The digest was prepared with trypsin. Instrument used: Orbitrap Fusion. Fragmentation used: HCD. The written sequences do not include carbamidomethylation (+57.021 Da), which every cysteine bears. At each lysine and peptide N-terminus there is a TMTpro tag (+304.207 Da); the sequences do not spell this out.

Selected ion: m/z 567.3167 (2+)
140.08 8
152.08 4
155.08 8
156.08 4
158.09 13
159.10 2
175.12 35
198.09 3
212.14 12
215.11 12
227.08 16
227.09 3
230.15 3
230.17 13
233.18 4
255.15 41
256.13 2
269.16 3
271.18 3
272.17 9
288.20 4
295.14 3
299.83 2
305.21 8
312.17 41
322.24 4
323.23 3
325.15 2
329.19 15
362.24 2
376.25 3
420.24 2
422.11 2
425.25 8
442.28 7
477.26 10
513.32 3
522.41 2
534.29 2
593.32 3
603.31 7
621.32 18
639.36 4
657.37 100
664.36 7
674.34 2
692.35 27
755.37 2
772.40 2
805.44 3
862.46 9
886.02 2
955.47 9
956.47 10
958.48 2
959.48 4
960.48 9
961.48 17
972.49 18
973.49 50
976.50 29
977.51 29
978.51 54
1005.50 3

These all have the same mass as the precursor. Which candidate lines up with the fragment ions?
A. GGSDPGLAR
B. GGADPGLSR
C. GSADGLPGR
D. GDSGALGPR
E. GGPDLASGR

The peptide is GDSGALGPR (D). How many b and y ions match? 5 for A, 3 for B, 7 for C, 13 for D and 3 for E.

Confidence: 98%
Ion assignments: 657.37 y7 | 312.17 y3-17 | 255.15 y2-17 | 175.12 y1 | 692.35 b5 | 621.32 b4 | 329.19 y3 | 158.09 y1-17 | 477.26 b2 | 272.17 y2 | 862.46 b7 | 425.25 y4-17 | 155.08 internal GP | 305.21 tag ion | 664.36 a5 | 603.31 b4-18 | 442.28 y4 | 639.36 y7-18 | 805.44 b6 | 513.32 y5 | 593.32 a4 | 772.40 y8 | 362.24 b1 | 674.34 b5-18 | 755.37 y8-17